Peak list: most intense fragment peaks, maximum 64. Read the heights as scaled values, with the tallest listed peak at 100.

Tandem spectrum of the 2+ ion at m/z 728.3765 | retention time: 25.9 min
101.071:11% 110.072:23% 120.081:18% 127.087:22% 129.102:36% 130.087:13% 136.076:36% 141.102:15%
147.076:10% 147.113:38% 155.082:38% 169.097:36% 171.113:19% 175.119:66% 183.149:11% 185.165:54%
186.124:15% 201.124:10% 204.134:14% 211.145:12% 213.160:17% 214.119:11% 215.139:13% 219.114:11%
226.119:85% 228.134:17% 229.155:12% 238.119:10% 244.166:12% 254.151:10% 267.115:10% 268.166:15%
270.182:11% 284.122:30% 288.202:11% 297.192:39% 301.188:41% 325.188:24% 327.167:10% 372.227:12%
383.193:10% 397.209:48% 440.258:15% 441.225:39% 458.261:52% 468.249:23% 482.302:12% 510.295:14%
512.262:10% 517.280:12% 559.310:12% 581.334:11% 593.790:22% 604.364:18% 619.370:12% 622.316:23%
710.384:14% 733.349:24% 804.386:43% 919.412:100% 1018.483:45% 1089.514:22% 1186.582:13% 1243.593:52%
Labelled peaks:
175.119: y1
733.349: y6
804.386: y7
919.412: y8
1018.483: y9
1089.514: y10
1186.582: y11
593.790: y11^2
1243.593: y12
213.160: b2
270.182: b3
185.165: a2
226.119: GPA internal
254.151: VGP internal
268.166: PAV internal
325.188: VGPA internal
383.193: PAVD internal
101.071: imm(Q)
Rank 1: IVGPAVDASEVQDR (confidence 99%)
Modified residues: none; Elemental formula: C61H102N18O23; Intensity explained: 41%; Bond coverage: 8 of 13; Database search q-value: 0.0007; Measured neutral mass: 1454.738 Da; Cleavage: one end was not made by the enzyme; Order taken from the database: I1-V2, S9-D13

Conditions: The digestion used trypsin. The instrument was Q Exactive.